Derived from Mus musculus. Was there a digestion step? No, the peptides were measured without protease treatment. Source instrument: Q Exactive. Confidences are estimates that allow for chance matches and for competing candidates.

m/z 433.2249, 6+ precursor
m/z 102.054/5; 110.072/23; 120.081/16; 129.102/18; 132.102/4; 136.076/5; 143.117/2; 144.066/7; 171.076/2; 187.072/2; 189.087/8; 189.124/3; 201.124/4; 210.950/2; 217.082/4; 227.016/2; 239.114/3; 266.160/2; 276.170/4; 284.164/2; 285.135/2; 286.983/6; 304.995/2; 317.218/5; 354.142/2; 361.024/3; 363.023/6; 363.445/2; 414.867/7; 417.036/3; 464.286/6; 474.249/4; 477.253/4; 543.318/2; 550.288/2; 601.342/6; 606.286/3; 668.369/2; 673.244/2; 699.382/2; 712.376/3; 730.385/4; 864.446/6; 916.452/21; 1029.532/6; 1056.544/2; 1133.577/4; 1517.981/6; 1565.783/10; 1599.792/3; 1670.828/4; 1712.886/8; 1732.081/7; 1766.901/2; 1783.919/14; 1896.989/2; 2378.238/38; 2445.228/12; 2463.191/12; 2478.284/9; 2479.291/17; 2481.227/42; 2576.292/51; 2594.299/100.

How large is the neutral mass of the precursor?
From (m/z − 1.00728) × 6 we get 2593.306 Da.

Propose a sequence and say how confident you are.
DTHKSEIAHRFKDLGEEHFKGL (prob. 0.99)

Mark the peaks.
102.054 imm. E | 110.072 imm. H | 120.081 imm. F | 132.102 y1 | 187.072 GE internal | 189.087 a2 | 189.124 y2 | 201.124 y5+++ | 217.082 b2 | 239.114 TH internal | 266.160 HK internal | 276.170 FK internal | 285.135 b5++ | 317.218 y3 | 354.142 b3 | 464.286 y4 | 601.342 y5 | 712.376 y6-H2O | 730.385 y6 | 916.452 y8 | 1029.532 y9 | 1565.783 b13 | 1712.886 y14 | 1766.901 y15-NH3 | 1783.919 y15 | 1896.989 y16 | 2378.238 y20 | 2445.228 b21-H2O | 2463.191 b21 | 2479.291 y21 | 2594.299 p

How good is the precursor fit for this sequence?
Computed m/z 433.2246, giving +0.8 ppm error.

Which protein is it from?
Albumin (ALB, P02769, Bos taurus), residues 25 to 46.

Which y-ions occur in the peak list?
y1, y2, y3, y4, y5, y6, y8, y9, y14, y15, y16, y20 and y21.

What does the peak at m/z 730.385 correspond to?
At m/z 730.385 the ion is y6, which denotes the last 6 residues (EHFKGL), charge 1+.